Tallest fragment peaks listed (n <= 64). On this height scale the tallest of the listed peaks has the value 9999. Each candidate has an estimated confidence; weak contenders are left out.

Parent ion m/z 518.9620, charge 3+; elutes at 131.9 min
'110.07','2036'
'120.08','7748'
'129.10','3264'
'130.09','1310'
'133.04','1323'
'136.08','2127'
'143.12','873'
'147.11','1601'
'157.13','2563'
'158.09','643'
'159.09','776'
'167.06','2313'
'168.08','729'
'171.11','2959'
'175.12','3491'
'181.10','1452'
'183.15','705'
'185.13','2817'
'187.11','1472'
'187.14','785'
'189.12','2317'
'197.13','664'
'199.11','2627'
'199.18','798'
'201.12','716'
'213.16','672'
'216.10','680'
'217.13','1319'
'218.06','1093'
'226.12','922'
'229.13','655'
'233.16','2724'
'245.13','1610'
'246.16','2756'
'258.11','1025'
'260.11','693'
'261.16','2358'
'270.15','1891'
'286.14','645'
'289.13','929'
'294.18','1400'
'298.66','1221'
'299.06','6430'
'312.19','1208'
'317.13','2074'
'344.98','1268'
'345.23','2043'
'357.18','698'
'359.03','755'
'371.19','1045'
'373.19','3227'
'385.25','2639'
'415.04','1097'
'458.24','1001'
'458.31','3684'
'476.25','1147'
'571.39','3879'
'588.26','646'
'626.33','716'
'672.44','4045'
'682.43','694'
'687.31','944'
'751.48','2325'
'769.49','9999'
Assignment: LAADVC[Carbamidomethyl]GVPTIIVAR
Match probability: 0.99
Close rivals: none
PTMs: carbamidomethylation on C6 | Matched intensity: 42% | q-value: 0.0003 | Source protein: Bifunctional glyoxylate cycle protein (icl-1, Q10663) | Protein positions: 213-227 | Precursor neutral mass: 1553.864 Da | Order taken from the database: L1-A2, A3-D4, V5-G7
Fragment annotation: 769.49 [y7] | 672.44 [y6] | 571.39 [y5] | 458.31 [y4] | 175.12 [y1] | 185.13 [b2] | 246.16 [y2] | 385.25 [y7 2+] | 157.13 [a2] | 751.48 [y7-H2O] | 317.13 [internal VC[Carbamidomethyl]G] | 345.23 [y3] | 294.18 [internal PTI-H2O] | 133.04 [Imm-C(cam)] | 312.19 [internal PTI] | 371.19 [b4] | 258.11 [internal AAD] | 687.31 [b7] | 357.18 [internal AADV] | 229.13 [y2-NH3] | 286.14 [internal ADV] | 158.09 [y1-NH3]

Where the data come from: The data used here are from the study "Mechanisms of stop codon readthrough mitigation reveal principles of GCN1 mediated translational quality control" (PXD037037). Species in the dataset: Caenorhabditis elegans and Homo sapiens. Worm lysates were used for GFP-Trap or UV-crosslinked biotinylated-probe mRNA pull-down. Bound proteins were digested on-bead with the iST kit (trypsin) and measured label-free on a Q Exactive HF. Digestion of the proteins employed trypsin. The mass spectrometer used was Q Exactive HF, with HCD as the fragmentation method.